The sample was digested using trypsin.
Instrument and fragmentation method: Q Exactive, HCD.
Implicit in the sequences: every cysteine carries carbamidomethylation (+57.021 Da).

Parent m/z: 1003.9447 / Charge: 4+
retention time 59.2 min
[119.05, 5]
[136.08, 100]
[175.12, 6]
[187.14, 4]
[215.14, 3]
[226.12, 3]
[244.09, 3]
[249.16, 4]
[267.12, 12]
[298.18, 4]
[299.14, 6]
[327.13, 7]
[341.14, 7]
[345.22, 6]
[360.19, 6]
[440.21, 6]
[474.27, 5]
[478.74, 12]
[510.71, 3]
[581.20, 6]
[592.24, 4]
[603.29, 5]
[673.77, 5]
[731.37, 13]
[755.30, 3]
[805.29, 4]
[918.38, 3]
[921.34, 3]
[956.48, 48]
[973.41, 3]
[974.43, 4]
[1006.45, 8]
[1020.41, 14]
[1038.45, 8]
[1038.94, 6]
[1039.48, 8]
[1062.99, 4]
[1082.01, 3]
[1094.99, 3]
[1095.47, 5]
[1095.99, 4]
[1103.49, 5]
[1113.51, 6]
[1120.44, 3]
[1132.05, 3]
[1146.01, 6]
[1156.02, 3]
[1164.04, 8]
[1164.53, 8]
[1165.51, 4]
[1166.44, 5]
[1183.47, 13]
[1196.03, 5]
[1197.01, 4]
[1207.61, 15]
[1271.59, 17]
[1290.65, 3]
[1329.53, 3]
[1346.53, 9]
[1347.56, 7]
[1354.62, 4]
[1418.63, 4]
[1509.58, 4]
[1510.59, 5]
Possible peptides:
  MYGDNPENVYYYLTTLNENYHM[Oxidation]PAM[Oxidation]PQGAEEGIR, 99%
Modifications: oxidation on M22 and oxidation on M25
Chemical formula: C175H254N44O59S3
Share of listed intensity explained: 73%
Bonds covered: 16 of 33
Measured neutral mass: 4011.750 Da
Residues the ladder does not order: M1-N5, P6-N8, N17-H21, P23-M25, P26-Q27, G28-E30, G32-I33
Fragment annotation:
[119.05, 5] ?
[136.08, 100] imm Y
[175.12, 6] y1
[187.14, 4] int. LT-CO
[215.14, 3] int. LT
[226.12, 3] int. PQ
[244.09, 3] int. EN
[249.16, 4] ?
[267.12, 12] a2
[298.18, 4] ?
[299.14, 6] int. YY-CO
[327.13, 7] int. YY
[341.14, 7] int. NPE
[345.22, 6] y3
[360.19, 6] ?
[440.21, 6] int. YYL
[474.27, 5] y4
[478.74, 12] y9^2+
[510.71, 3] ?
[581.20, 6] b5
[592.24, 4] ?
[603.29, 5] ?
[673.77, 5] ?
[731.37, 13] y7
[755.30, 3] ?
[805.29, 4] ?
[918.38, 3] ?
[921.34, 3] b8
[956.48, 48] y9
[973.41, 3] ?
[974.43, 4] ?
[1006.45, 8] y18-CH4SO^2+
[1020.41, 14] b9
[1038.45, 8] y18^2+
[1038.94, 6] ?
[1039.48, 8] ?
[1062.99, 4] y19-CH4SO^2+
[1082.01, 3] ?
[1094.99, 3] y19^2+
[1095.47, 5] ?
[1095.99, 4] ?
[1103.49, 5] ?
[1113.51, 6] ?
[1120.44, 3] ?
[1132.05, 3] ?
[1146.01, 6] ?
[1156.02, 3] ?
[1164.04, 8] y21-CH4SO^2+
[1164.53, 8] ?
[1165.51, 4] ?
[1166.44, 5] b10-NH3
[1183.47, 13] b10
[1196.03, 5] y21^2+
[1197.01, 4] ?
[1207.61, 15] y12-CH4SO
[1271.59, 17] y12
[1290.65, 3] ?
[1329.53, 3] b11-NH3
[1346.53, 9] b11
[1347.56, 7] ?
[1354.62, 4] ?
[1418.63, 4] y13
[1509.58, 4] b12
[1510.59, 5] b12 iso1